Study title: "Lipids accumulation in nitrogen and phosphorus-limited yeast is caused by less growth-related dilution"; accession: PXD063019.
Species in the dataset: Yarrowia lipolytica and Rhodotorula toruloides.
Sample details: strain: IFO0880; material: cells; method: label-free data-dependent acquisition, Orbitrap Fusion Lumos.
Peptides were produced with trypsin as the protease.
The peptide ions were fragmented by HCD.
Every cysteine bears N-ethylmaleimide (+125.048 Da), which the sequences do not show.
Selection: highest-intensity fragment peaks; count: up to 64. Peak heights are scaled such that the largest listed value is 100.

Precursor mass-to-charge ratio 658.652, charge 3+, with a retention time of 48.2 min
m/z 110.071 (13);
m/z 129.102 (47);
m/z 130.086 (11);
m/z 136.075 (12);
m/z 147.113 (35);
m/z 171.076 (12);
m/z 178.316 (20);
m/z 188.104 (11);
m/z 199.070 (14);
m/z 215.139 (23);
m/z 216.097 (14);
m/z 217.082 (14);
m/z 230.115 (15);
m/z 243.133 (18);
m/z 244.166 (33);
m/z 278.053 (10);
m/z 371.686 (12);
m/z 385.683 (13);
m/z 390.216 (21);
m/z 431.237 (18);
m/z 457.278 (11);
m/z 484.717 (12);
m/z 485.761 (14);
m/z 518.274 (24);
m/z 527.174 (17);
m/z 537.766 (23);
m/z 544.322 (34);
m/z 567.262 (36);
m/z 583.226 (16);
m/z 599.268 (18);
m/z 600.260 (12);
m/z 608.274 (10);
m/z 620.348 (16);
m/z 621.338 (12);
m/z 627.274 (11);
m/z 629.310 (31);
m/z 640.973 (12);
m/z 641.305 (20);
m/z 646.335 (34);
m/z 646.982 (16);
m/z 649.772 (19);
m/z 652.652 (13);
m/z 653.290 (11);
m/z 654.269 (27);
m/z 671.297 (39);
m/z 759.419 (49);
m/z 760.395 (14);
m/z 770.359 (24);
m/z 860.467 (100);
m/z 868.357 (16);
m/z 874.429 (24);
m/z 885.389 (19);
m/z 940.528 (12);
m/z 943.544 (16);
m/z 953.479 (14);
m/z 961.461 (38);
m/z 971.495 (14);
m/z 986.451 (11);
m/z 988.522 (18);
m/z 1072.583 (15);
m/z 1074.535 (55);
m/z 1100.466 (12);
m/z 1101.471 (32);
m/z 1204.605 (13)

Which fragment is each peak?
110.071 imm H, 129.102 y1-18, 130.086 y1-17, 136.075 imm Y, 147.113 y1, 199.070 internal-DT-18, 215.139 internal-TL, 217.082 internal-DT, 230.115 internal-TQ, 385.683 b7^2, 390.216 y3, 484.717 b9-18^2, 485.761 y8-18^2, 518.274 y4, 583.226 b5-17, 599.268 b11-18^2, 600.260 b5, 608.274 b11^2, 629.310 y5-17, 646.335 y5, 652.652 p-18^3, 653.290 b6-18, 654.269 b6-17, 671.297 b6, 759.419 y6, 760.395 y13-18^2, 770.359 b7, 860.467 y7, 868.357 b8-17, 885.389 b8, 971.495 y8-17, 986.451 b9, 988.522 y8, 1204.605 y10

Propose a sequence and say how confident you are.
QNHGYAVDTQTLQQGWK (high)

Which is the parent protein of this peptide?
Pyrimidine-specific carbamoyl phosphate synthase-aspartate carbamoyl transferase (Rt10032_c01g0469, A0A511K7X6, Rhodotorula toruloides), residues 394 to 410; the same sequence is also encoded elsewhere (other genes: 3).

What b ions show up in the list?
b5, b6, b7, b8, b9 and b11.

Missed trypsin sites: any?
No missed sites.